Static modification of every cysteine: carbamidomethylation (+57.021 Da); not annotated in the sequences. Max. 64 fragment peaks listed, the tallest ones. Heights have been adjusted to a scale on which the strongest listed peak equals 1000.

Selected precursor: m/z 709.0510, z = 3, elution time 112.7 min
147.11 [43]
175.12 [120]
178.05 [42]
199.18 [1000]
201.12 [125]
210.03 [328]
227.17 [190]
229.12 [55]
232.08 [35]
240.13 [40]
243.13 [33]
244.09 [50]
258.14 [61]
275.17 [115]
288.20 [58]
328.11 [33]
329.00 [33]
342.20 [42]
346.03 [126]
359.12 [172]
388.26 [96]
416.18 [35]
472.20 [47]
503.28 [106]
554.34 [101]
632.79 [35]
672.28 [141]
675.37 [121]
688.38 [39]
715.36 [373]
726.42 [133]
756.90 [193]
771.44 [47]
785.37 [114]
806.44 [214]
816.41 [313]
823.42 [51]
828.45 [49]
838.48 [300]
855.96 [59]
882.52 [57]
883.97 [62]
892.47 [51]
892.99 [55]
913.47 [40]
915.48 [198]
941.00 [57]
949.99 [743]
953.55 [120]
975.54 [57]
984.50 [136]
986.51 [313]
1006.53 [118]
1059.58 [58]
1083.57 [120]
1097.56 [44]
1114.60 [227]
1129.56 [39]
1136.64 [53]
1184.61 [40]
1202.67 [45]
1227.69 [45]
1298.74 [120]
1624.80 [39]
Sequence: LIDQDLEALKAVTPDDIQK, almost certain
Mods: none
Calculated mass: 2124.1314 Da
Precursor error: -0.1 ppm
Share of listed intensity explained: 59%
Bond coverage: 15 of 18
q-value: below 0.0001
From protein: Probable zinc protease (PA0372, Q9I6C2)
Taxon: Pseudomonas aeruginosa
Measured neutral mass: 2124.131 Da
Order not fixed by the main ion series: D5-E7, P14-D15
Assigned peaks: a2 at 199.18; y17^2 at 949.99; y6 at 715.36; y7 at 816.41; y9 at 986.51; y10 at 1114.60; y8 at 915.48; b2 at 227.17; internal DQD at 359.12; internal VT at 201.12; y12 at 1298.74; y18^2 at 1006.53; y2 at 275.17; y4 at 503.28; y3 at 388.26; y16-NH3^2 at 883.97; y2-NH3 at 258.14; internal ID at 229.12; y16^2 at 892.47; internal DQ at 244.09; y15^2 at 828.45; internal IDQD at 472.20; y11 at 1227.69; y1 at 147.11; b3 at 342.20; internal PDD at 328.11; internal LE at 243.13

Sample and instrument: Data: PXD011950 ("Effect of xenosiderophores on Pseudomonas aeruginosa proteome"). Sample from Pseudomonas aeruginosa PAO1. Recorded for this sample: strain: PAO1; material: cell lysate; medium: iron-starvation medium. Cleaved with trypsin. MS used: Q Exactive.